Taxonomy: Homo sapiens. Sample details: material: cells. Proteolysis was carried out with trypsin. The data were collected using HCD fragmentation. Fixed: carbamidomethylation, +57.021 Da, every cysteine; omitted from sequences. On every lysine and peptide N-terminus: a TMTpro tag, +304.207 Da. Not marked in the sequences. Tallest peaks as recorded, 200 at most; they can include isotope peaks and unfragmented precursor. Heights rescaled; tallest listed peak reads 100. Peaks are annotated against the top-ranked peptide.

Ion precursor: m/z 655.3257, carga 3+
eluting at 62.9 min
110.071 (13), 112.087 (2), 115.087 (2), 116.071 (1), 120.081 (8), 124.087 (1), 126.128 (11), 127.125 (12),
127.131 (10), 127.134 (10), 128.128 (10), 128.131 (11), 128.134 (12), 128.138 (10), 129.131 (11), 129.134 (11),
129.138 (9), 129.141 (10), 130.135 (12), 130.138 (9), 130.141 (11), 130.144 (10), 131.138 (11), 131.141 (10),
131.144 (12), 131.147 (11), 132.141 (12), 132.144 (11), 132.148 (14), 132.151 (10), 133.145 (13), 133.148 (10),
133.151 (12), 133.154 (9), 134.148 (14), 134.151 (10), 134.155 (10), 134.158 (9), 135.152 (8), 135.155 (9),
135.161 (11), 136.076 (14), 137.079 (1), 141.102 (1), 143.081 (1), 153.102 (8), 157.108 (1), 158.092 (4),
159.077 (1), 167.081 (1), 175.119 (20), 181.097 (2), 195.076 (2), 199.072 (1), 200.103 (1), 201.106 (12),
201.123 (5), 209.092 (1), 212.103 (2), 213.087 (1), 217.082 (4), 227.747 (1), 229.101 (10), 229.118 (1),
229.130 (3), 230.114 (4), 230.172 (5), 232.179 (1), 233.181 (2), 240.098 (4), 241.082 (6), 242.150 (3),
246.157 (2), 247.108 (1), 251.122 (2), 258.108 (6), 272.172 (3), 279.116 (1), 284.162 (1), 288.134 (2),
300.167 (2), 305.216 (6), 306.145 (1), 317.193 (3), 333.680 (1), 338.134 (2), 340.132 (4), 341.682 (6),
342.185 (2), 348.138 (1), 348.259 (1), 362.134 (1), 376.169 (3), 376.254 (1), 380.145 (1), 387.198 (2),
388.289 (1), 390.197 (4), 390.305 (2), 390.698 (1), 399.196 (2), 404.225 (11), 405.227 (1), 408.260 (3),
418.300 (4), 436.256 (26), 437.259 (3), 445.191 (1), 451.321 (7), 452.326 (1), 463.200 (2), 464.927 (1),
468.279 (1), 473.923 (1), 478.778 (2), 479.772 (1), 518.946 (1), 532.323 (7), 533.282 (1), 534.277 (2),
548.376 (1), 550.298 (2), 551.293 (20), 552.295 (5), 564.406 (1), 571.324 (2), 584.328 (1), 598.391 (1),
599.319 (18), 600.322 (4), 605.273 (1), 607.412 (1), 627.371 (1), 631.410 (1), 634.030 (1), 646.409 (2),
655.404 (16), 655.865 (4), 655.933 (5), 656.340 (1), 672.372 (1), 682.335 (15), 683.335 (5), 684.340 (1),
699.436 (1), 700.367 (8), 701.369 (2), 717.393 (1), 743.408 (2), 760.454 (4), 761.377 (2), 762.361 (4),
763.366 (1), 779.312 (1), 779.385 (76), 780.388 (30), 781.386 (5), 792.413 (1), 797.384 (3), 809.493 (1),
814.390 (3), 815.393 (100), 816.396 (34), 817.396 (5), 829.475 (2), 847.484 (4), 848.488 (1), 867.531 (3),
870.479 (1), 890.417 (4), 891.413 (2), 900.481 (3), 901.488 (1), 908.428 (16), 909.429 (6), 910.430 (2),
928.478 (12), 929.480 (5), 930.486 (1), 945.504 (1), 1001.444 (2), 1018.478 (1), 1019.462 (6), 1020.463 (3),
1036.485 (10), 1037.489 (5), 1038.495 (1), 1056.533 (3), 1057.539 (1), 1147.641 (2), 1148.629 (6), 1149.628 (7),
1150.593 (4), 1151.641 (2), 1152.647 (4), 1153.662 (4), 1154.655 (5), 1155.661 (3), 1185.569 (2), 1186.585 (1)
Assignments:
112.09,imm(R-NH3)
115.09,int AA-CO
120.08,imm(F)
126.13,reporter
127.13,reporter
127.13,reporter
127.13,reporter
128.13,reporter
128.13,reporter
128.13,reporter
128.14,reporter
129.13,reporter
129.13,reporter
129.14,reporter
129.14,reporter
130.14,reporter
130.14,reporter
130.14,reporter
130.14,reporter
131.14,reporter
131.14,reporter
131.14,reporter
131.15,reporter
132.14,reporter
132.14,reporter
132.15,reporter
132.15,reporter
133.15,reporter
133.15,reporter
133.15,reporter
133.15,reporter
134.15,reporter
134.15,reporter
134.16,reporter
134.16,reporter
135.15,reporter
135.16,reporter
135.16,reporter
136.08,imm(Y)
137.08,imm(Y) isotope
143.08,int AA
157.11,y1-H2O
158.09,y1-NH3
159.08,int SA
175.12,y1
199.07,int TD-H2O
201.11,int PM-CO
201.12,int DI-CO
212.10,int SAA-H2O
217.08,int TD
229.10,int PM
229.12,int DI
229.13,y2-NH3
230.11,int SAA
240.10,int QE-H2O
242.15,int IQ
246.16,y2
251.12,int MF-CO
258.11,int QE
279.12,int MF
288.13,int FSA-H2O
300.17,y3-NH3
305.22,cleaved tag
306.15,int FSA
317.19,y3
362.13,int YTD-H2O
376.17,int PMF
380.15,int YTD
387.20,y4-NH3
390.20,y7++
390.70,y7++ isotope
404.23,y4
405.23,y4 isotope
408.26,a1
436.26,b1
437.26,b1 isotope
463.20,int PMFS
533.28,y5-H2O
551.29,y5
552.30,y5 isotope
571.32,a2
599.32,b2
600.32,b2 isotope
605.27,int PMFSAA
672.37,a3
682.34,y6
683.34,y6 isotope
684.34,y6 2nd isotope
700.37,b3
701.37,b3 isotope
761.38,y7-H2O
762.36,y7-NH3
763.37,y7-NH3 isotope
779.39,y7
780.39,y7 isotope
781.39,y7 2nd isotope
797.38,b4-H2O
815.39,b4
816.40,b4 isotope
817.40,b4 2nd isotope
890.42,y8-H2O
891.41,y8-H2O isotope
900.48,a5
901.49,a5 isotope
908.43,y8
909.43,y8 isotope
910.43,y8 2nd isotope
928.48,b5
929.48,b5 isotope
930.49,b5 2nd isotope
1018.48,y9-H2O
1019.46,y9-NH3
1020.46,y9-NH3 isotope
1036.49,y9
1037.49,y9 isotope
1038.50,y9 2nd isotope
1056.53,b6
1057.54,b6 isotope
1185.57,b7
Rank 1: MYTDIQEPMFSAAR
Estimated probability: 99%
Mods: only the fixed ones
Formula: C80[13C]7H135N19[15N]2O26S2
Monoisotopic mass: 1962.9504 Da
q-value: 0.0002
Protein: Ubiquilin-4 (UBQLN4, Q9NRR5)
Organism: Homo sapiens
Observed mass: 1962.955 Da
Order not shown by the fragments: none